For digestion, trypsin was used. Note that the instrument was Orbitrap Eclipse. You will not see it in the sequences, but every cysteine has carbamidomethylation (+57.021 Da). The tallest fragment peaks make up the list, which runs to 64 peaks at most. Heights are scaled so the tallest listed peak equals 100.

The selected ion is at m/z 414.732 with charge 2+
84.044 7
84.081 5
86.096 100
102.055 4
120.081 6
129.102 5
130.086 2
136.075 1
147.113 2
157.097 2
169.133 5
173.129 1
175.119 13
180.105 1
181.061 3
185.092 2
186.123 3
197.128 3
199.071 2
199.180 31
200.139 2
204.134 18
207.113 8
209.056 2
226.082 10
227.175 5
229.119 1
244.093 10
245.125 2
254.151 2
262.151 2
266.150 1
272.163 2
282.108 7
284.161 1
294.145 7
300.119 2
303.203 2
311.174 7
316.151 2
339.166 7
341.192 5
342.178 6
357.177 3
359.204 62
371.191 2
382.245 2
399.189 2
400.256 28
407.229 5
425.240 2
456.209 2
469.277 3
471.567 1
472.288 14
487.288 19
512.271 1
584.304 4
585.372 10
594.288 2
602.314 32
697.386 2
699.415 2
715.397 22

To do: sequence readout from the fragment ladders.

The precursor, m/z 414.732 with charge state 2+, has neutral mass 827.449 Da.

With water plus a proton (19.018) as the starting point, the y ladder from the C-terminus reads:
y1 175.119: +156.101 = R
y2 262.151: +87.032 = S
y3 359.204: +97.053 = P
y4 472.288: +113.084 = L/I
y5 585.372: +113.084 = L/I
y6 699.415: +114.043 = N
Step from the final y ion to the whole peptide (MH+): 129.04 = E

Reading the b ions from the N-terminus, with a proton (1.007) as the start:
b2 244.093: +243.086 = a gap that could be D + Q, or E + N, or G + W
b3 357.177: +113.084 = L/I

The matching sequence is ENLIPSR, which has a calculated mass of 827.450 Da. Caveat: nothing in these steps tells L from I.

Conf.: almost certain, 99%
Peak labels: 86.096 -> L/I immonium, 359.204 -> y3, 472.288 -> y4, 175.119 -> y1, 585.372 -> y5, 244.093 -> b2, 226.082 -> b2-H2O, 339.166 -> b3-H2O, 84.044 -> E-H2O immonium, 342.178 -> y3-NH3, 341.192 -> y3-H2O, 102.055 -> a1, 357.177 -> b3, 185.092 -> int. PS, 262.151 -> y2, 699.415 -> y6, 157.097 -> int. PS-CO, 245.125 -> y2-NH3
Looks chimeric with: ILDSPVGK (2+, m/z 414.75): 147.113 -> y1, 204.134 -> y2, 227.175 -> b2, 303.203 -> y3, 400.256 -> y4, 487.288 -> y5, 602.314 -> y6, 715.397 -> y7